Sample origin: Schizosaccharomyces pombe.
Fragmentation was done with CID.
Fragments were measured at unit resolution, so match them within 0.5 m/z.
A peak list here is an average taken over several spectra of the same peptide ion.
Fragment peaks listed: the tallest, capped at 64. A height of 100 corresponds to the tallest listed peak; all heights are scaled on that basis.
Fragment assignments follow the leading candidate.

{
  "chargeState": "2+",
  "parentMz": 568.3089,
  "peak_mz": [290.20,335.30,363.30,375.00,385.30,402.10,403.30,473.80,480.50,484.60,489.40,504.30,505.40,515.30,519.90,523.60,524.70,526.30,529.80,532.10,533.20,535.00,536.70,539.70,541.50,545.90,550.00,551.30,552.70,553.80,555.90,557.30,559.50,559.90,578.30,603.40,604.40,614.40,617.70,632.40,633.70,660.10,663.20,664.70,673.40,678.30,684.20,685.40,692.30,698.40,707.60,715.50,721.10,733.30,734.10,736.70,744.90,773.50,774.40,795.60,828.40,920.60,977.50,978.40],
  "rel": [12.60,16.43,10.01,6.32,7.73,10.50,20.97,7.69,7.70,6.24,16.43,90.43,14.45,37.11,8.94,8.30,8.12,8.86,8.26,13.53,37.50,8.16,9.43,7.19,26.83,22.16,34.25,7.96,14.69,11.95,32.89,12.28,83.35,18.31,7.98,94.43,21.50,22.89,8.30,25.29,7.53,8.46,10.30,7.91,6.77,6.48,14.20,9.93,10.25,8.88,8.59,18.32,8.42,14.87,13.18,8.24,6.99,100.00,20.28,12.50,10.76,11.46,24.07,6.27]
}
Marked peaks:
- y2, 290.20
- y3, 403.30
- y4, 504.30
- y5, 603.40
- y7, 773.50
- y8, 920.60
- y9, 977.50
- y9^2+, 489.40
- b4, 363.30
- b6, 533.20
- b7, 632.40
- y3-H2O, 385.30
- y9-H2O^2+, 480.50
- b6-H2O, 515.30
- b7-H2O, 614.40
- b8-H2O, 715.50
- b9-H2O, 828.40
- a4, 335.30
- parent-H2O^2+, 559.50
- y4 M+1, 505.40
- y5 M+1, 604.40
- y7 M+1, 774.40
- y9 M+1, 978.40
Assignment: SAGFGLVTLDR
Assignment confidence: firm, 99%
Close rivals: none
Molecular formula: C50H82N14O16; Calculated monoisotopic mass: 1134.6033 Da; Intensity explained: 60%; Bonds covered: 7 of 10